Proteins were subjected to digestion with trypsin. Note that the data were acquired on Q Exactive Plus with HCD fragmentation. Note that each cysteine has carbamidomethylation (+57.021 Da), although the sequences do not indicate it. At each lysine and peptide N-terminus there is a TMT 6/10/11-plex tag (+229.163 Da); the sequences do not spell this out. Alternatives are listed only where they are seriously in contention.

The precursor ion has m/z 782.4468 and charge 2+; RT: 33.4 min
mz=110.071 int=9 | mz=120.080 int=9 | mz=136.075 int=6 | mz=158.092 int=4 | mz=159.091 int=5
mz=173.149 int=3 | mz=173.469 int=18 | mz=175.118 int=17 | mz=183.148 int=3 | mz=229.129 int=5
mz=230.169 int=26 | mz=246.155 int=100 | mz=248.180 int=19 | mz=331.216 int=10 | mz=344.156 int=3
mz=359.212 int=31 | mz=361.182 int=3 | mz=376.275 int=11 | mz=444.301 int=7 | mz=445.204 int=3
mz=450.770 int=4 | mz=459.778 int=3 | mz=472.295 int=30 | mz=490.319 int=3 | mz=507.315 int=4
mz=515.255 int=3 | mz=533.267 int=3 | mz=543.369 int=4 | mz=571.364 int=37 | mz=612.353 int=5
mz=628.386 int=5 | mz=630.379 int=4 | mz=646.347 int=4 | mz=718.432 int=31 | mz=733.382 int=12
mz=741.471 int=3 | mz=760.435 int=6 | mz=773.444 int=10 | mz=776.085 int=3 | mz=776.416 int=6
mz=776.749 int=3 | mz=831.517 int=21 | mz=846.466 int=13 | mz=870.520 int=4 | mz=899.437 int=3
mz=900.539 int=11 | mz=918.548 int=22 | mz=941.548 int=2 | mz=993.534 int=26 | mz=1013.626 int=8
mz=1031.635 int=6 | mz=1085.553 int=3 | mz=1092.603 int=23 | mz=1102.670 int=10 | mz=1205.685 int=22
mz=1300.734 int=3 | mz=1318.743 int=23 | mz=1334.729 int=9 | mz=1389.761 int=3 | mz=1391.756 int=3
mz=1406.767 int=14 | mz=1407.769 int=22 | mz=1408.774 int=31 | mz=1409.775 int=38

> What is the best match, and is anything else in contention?
* ELVFLSLATDAR - 0.99

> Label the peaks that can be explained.
175.118 [y1], 246.155 [y2], 361.182 [y3], 533.267 [y5], 646.347 [y6], 733.382 [y7], 846.466 [y8], 993.534 [y9], 1092.603 [y10], 1205.685 [y11], 359.212 [b1], 472.295 [b2], 571.364 [b3], 718.432 [b4], 831.517 [b5], 918.548 [b6], 1031.635 [b7], 1102.670 [b8], 1318.743 [b10], 158.092 [y1-NH3], 229.129 [y2-NH3], 344.156 [y3-NH3], 445.204 [y4-NH3], 515.255 [y5-H2O], 900.539 [b6-H2O], 1013.626 [b7-H2O], 1300.734 [b10-H2O], 331.216 [a1], 444.301 [a2], 543.369 [a3], 773.444 [precursor-H2O++], 120.080 [immonium F], 230.169 [tag ion]

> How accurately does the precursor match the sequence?
The calculated m/z equals 782.4508; accordingly, the error equals -5.1 ppm.

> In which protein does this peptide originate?
F-box domain-containing protein (CTHT_0006740, G0RYH8, Chaetomium thermophilum), residues 469 to 480.

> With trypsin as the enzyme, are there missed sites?
Count: 0.